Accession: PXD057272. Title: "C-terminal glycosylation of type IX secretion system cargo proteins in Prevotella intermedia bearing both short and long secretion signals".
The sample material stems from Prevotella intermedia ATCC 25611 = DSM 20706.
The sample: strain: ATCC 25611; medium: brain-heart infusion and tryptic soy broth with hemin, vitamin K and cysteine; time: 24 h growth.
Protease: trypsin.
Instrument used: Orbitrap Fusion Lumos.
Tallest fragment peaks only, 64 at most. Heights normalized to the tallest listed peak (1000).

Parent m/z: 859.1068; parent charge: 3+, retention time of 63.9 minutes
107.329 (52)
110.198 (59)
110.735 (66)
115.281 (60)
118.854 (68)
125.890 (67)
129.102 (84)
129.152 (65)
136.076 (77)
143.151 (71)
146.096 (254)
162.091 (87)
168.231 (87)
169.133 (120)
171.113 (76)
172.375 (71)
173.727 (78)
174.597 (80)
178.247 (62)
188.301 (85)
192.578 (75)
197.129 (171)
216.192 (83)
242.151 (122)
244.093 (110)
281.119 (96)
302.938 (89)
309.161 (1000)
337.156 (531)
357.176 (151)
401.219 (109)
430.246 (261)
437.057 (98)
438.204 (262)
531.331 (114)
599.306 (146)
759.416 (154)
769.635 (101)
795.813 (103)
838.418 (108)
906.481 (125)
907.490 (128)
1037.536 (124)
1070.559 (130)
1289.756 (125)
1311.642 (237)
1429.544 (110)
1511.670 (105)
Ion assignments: 430.246 y3 +PWK; 759.416 y6 +SNK; 906.481 y7 +F; 1311.642 y11; 337.156 b2 +(+26)-YF; 438.204 b3 +T; 838.418 b7; 129.102 y1-H2O; 162.091 a1; 309.161 a2; 169.133 int(PV-CO); 171.113 int(GL); 197.129 int(PV); 242.151 int(GLA); 401.219 int(PVFG); 136.076 imm Y; 907.490 y7 iso1
What it could be:
1. (+26)-YFTPVFGLAIEGNAYFSNKPWK | about even, 40%
2. none of these | about even, 60%
Neutral mass: 2574.299 Da